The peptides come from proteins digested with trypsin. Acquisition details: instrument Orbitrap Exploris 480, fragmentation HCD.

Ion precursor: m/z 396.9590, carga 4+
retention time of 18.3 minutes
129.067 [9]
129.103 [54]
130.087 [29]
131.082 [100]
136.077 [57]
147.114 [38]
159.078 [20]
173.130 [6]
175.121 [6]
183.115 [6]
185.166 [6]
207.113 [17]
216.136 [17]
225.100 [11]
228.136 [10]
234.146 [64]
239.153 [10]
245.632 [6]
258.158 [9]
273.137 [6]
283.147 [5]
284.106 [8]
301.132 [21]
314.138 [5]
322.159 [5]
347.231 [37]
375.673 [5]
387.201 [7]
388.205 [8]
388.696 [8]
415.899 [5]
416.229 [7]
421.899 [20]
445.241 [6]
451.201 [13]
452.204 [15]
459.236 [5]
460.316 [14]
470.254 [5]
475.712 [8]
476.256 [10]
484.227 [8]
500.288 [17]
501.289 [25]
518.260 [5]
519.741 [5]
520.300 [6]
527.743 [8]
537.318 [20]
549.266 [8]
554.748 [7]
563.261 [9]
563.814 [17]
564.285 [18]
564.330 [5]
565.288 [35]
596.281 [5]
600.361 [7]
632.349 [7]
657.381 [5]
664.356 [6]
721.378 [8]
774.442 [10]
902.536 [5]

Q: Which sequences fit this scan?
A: SAYHSHKDQALLSK
Estimated confidence: confident, 99%

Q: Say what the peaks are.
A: 147.114 = y(1) | 234.146 = y(2) | 347.231 = y(3) | 460.316 = y(4) | 774.442 = y(7) | 902.536 = y(8) | 520.300 = y(9)²⁺ | 563.814 = y(10)²⁺ | 632.349 = y(11)²⁺ | 421.899 = y(11)³⁺ | 476.256 = y(12)³⁺ | 159.078 = b(2) | 527.743 = b(9)²⁺ | 563.261 = b(10)²⁺ | 129.103 = y(1)-H2O | 130.087 = y(1)-NH3 | 216.136 = y(2)-H2O | 554.748 = b(10)-NH3²⁺ | 131.082 = a(2) | 225.100 = int. HS | 273.137 = int. YH-CO | 301.132 = int. YH | 136.077 = imm Y

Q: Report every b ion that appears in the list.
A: b2, b9 and b10.